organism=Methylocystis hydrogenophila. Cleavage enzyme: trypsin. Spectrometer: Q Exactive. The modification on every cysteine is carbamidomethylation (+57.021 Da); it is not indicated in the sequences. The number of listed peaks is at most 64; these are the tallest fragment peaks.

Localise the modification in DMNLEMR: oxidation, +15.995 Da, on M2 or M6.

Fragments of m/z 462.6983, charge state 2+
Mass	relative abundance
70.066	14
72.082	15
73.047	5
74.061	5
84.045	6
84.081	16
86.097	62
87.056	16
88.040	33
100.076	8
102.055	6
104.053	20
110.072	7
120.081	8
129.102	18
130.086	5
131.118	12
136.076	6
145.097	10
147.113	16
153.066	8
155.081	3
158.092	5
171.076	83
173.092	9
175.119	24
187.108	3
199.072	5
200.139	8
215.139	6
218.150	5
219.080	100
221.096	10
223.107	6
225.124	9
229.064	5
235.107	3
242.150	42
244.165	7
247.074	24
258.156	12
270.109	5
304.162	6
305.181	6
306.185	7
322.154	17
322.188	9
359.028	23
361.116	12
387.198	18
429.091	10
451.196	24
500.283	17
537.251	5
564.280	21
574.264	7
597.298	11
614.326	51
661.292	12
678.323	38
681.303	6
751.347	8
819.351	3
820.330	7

The modified site is M6, giving DMNLEM[Oxidation]R. The ion evidence from b2 at 247.074, y3 at 451.196 and y5 at 678.323 matches a modified M6 and not a modification on M2.

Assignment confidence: 99%
Annotation:
84.045: imm(E-H2O)
86.097: imm(L/I)
87.056: imm(N)
88.040: a1
102.055: imm(E)
104.053: imm(M)
158.092: y1-NH3
175.119: y1
219.080: a2
229.064: b2-H2O
247.074: b2
258.156: y2-CH4SO
322.154: y2
361.116: b3
387.198: y3-CH4SO
451.196: y3
500.283: y4-CH4SO
564.280: y4
614.326: y5-CH4SO
661.292: y5-NH3
678.323: y5